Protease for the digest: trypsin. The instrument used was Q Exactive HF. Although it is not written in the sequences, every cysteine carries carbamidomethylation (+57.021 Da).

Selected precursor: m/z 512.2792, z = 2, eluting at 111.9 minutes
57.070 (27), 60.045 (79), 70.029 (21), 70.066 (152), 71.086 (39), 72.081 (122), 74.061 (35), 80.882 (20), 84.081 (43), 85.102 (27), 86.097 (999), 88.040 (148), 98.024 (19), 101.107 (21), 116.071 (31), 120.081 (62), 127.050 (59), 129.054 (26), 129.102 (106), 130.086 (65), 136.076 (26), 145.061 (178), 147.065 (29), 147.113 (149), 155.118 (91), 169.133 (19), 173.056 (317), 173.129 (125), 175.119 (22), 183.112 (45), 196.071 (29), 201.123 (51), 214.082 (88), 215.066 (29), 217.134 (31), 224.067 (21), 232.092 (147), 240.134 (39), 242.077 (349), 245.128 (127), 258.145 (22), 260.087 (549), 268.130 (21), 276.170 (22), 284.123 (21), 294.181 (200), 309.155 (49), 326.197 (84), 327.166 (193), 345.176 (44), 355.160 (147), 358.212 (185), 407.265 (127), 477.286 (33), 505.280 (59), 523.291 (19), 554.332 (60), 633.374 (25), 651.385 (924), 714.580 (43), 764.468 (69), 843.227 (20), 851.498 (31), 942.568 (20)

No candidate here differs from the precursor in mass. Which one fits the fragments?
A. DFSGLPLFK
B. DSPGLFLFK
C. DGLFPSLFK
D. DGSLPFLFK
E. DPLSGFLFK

Candidate D: DGSLPFLFK.

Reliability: 99%
Interpreted peaks: 86.097 is imm. L/I; 651.385 is y(5); 260.087 is b(3); 242.077 is b(3)-H2O; 173.056 is b(2); 294.181 is y(2); 358.212 is int(LPF); 145.061 is a(2); 70.066 is imm. P; 147.113 is y(1); 88.040 is a(1); 232.092 is a(3); 355.160 is b(4)-H2O; 407.265 is y(3); 245.128 is int(PF); 173.129 is int(SL-CO); 129.102 is y(1)-H2O; 326.197 is y(5)^2; 60.045 is imm. S; 764.468 is y(6); 130.086 is y(1)-NH3; 120.081 is imm. F; 554.332 is y(4); 505.280 is int(PFLF); 201.123 is int(SL); 183.112 is int(SL-H2O); 84.081 is imm. K-NH3; 240.134 is int(GSL-H2O); 217.134 is int(PF-CO); 851.498 is y(7); 276.170 is y(2)-H2O; 258.145 is int(GSL); 101.107 is imm. K